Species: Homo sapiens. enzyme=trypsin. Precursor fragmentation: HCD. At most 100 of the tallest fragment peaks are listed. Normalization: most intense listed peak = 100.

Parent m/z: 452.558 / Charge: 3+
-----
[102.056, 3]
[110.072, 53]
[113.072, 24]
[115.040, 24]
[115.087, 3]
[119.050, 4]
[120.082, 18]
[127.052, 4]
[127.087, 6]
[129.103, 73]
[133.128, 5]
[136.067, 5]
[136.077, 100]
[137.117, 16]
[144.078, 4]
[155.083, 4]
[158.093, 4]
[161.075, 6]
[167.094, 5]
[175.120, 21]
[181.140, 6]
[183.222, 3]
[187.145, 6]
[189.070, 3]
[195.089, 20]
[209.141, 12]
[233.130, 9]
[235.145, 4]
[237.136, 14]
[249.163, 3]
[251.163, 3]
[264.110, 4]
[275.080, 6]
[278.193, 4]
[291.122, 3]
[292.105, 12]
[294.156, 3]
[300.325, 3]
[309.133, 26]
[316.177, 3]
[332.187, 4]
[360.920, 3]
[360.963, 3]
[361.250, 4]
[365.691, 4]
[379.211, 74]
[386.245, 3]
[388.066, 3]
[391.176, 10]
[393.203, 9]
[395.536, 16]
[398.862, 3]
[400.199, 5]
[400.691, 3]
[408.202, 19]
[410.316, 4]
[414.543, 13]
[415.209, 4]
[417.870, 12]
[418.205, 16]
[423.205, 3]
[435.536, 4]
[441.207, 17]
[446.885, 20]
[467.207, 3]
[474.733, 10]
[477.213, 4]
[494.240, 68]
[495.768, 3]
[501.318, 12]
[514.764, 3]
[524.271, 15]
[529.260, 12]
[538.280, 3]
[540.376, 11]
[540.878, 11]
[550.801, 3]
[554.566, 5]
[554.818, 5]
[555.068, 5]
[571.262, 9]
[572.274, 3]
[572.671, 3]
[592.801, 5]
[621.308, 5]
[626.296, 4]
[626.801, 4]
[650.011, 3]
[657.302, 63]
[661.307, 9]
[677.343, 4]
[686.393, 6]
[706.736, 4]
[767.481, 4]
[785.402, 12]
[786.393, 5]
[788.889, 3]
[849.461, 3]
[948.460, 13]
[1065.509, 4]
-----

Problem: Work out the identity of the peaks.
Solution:
175.120,y1
379.211,y3
494.240,y4
657.302,y5
785.402,y6
393.203,y6(2+)
948.460,y7
474.733,y7(2+)
524.271,y8(2+)
592.801,y9(2+)
395.536,y9(3+)
621.308,y10(2+)
414.543,y10(3+)
309.133,b3
408.202,b4
571.262,b5
158.093,y1-NH3
477.213,y4-NH3
291.122,b3-H2O
292.105,b3-NH3
391.176,b4-NH3
423.205,b7-NH3(2+)
144.078,a2
446.885,precursor-NH3(3+)
167.094,int(GH-CO)
195.089,int(GH)
209.141,int(HV-CO)
237.136,int(HV)
294.156,int(GHV)
400.199,int(HVY)
110.072,immonium H
120.082,immonium F
136.077,immonium Y

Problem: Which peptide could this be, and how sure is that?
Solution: {"NGHVYKYDGFR": "99%"}